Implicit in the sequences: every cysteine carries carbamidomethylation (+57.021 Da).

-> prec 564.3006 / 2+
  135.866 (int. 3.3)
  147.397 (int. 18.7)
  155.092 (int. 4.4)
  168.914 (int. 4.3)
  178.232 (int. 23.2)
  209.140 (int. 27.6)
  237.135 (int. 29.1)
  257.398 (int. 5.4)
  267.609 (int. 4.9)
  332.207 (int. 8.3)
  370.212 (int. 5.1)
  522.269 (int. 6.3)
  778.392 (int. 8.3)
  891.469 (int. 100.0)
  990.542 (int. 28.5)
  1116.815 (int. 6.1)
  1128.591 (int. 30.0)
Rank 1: HVLQQPYSR
Assignment confidence: 99%
PTMs: none; Chemical formula: C50H78N16O14; Monoisotopic mass: 1126.5883 Da; Explained intensity: 68%; Bond coverage: 4 of 8; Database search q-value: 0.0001
Peak annotations: {"209.140": "a2", "237.135": "b2", "332.207": "b3-18", "370.212": "int. LQQ", "522.269": "y4", "778.392": "y6", "891.469": "y7", "990.542": "y8"}

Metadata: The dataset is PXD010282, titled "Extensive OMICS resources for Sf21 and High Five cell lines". The study's record names Spodoptera frugiperda and Trichoplusia ni. Sample details: strain: High Five; material: cells; extract: tryptic peptides, high pH reversed-phase prefractionated; method: MaxQuant Andromeda peak list, HCD FTMS. The sample was digested using trypsin. The software merged each recognised isotope cluster into one peak at charge 1.